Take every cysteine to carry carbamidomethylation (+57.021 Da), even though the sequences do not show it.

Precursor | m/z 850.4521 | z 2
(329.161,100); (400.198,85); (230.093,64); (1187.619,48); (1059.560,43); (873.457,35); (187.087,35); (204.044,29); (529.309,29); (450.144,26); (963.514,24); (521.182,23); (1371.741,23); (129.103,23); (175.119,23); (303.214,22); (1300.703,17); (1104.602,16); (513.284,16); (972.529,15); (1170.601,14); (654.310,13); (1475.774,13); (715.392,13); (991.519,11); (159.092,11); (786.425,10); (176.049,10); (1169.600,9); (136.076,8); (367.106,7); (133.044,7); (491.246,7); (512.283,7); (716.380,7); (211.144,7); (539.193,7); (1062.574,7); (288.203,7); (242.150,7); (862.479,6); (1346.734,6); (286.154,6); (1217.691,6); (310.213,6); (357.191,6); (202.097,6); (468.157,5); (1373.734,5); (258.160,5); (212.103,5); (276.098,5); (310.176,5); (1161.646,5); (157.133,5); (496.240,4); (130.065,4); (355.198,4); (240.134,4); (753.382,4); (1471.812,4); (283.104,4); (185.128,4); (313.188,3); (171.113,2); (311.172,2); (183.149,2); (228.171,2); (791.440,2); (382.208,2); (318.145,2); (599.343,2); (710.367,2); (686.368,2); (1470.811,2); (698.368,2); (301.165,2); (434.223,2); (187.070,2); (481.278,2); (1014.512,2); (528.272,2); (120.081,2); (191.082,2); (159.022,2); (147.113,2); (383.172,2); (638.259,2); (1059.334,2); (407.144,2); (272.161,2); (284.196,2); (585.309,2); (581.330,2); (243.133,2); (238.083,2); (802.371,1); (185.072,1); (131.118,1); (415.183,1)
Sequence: (+43.01)-WVAIQSVSAWPEKR
P(correct): 0.99
Mods: carbamylation on the N-terminus; Share of listed intensity explained: 59%; Source protein: Cytosolic non-specific dipeptidase (CNDP2, Q96KP4); Precursor neutral mass: 1698.890 Da; Order not fixed by the main ion series: P11-E12
What each peak is:
- int AI-28, 157.13
- W immonium, 159.09
- int VA, 171.11
- y1, 175.12
- int AI, 185.13
- a1, 202.10
- b1, 230.09
- int IQ, 242.15
- int VAI, 284.20
- a2, 301.17
- y2, 303.21
- int AIQ, 313.19
- b2, 329.16
- int PEK, 355.20
- b3, 400.20
- y4-17, 512.28
- b4, 513.28
- y4, 529.31
- y10-18^2, 585.31
- y12^2, 686.37
- y5-17, 698.37
- b6-18, 710.37
- y5, 715.39
- y6, 786.43
- y7, 873.46
- y8, 972.53
- y9, 1059.56
- y10-18, 1169.60
- y10-17, 1170.60
- y10, 1187.62
- y11, 1300.70
- y12, 1371.74
- y13, 1470.81

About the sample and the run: The origin of the sample is Homo sapiens. Recorded for this sample: material: lung tissue; clinical group: adjacent non-tumor lung; method: label-free LC-MS/MS, Q Exactive, basic reversed-phase fractionation; fraction: bRPLC fraction 01. Enzymatic digestion was performed using trypsin. How were the ions fragmented? By HCD.